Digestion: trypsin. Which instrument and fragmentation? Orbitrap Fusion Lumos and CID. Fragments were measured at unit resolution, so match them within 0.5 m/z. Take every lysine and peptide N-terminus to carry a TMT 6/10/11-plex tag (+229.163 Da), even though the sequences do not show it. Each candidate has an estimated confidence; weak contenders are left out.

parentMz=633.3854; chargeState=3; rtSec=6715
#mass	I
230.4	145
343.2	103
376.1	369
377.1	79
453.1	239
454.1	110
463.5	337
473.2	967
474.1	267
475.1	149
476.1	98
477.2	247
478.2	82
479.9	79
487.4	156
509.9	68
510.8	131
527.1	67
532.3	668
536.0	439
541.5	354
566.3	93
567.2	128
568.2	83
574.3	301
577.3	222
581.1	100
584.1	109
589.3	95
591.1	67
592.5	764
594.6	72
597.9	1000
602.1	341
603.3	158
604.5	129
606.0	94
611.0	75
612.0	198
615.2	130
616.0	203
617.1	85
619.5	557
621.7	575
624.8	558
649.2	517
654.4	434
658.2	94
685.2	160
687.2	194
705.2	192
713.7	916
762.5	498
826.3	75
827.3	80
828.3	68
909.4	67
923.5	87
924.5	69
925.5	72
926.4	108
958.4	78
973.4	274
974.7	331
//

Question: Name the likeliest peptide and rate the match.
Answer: {"IDSLPAFPLLEPK": 0.99}

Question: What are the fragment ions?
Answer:
| m/z | ion |
|---|---|
| 343.2 | b1 |
| 376.1 | y1 |
| 377.1 | y1 M+1 |
| 463.5 | y6++ |
| 473.2 | y2 |
| 474.1 | y2 M+1 |
| 487.4 | b7++ |
| 536.0 | b8++ |
| 592.5 | b9++ |
| 602.1 | y3 |
| 603.3 | y3 M+1 |
| 649.2 | b10++ |
| 658.2 | b4 |
| 713.7 | b11++ |
| 826.3 | b6 |
| 925.5 | y6 |
| 973.4 | b7 |

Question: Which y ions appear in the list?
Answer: y1, y2, y3 and y6.

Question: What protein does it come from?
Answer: TATA box-binding protein-associated factor RNA polymerase I subunit C (TAF1C, Q15572), residues 540 to 552.

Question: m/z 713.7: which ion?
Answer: The ion b11++ accounts for m/z 713.7: the first 11 residues (IDSLPAFPLLE), charge 2+.